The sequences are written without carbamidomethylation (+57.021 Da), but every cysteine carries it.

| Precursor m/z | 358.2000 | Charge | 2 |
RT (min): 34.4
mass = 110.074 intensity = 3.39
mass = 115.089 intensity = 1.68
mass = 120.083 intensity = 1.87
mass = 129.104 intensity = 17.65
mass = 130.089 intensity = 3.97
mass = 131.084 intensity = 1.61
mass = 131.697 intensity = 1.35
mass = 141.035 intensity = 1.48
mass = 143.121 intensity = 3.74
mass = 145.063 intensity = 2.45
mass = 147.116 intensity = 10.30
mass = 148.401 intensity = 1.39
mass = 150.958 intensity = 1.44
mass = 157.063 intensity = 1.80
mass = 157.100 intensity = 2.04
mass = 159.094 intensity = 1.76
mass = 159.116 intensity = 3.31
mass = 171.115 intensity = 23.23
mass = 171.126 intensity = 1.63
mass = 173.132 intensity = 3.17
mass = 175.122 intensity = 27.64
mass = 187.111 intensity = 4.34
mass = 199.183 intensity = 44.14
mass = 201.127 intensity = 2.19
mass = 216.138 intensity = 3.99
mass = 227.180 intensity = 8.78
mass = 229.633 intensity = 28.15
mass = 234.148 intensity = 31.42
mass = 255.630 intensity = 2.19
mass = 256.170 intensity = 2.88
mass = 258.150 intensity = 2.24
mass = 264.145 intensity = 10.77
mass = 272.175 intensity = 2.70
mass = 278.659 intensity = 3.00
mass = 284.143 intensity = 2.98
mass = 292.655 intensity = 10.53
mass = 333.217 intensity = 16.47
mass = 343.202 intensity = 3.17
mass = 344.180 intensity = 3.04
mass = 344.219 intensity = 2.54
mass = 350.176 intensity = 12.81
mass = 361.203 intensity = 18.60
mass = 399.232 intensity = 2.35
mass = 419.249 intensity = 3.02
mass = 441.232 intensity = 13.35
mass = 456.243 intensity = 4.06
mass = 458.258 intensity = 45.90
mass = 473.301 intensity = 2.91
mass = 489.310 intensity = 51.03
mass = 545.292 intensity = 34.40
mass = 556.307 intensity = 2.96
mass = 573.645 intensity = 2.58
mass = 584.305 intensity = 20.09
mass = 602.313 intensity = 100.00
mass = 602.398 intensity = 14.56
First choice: LGSPWR
ID confidence: toss-up, 50%
Close rivals: IGSPWR, toss-up, 50%
These differ only by I and L, which have the same mass.
Precursor neutral mass: 714.385 Da
Peak annotations (top candidate): 175.122: y1 +R, 361.203: y2 +W, 458.258: y3 +P, 545.292: y4 +S, 602.313: y5 +G, 171.115: b2 +LG, 258.150: b3 +S, 344.180: y2-NH3, 441.232: y3-NH3, 264.145: y4-H2O 2+, 584.305: y5-H2O, 292.655: y5-H2O 2+, 143.121: a2, 145.063: int GS, 284.143: int PW, 159.094: Imm-W

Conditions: The sample originates from Homo sapiens. Digestion was done with trypsin. Note that fragmentation was by HCD.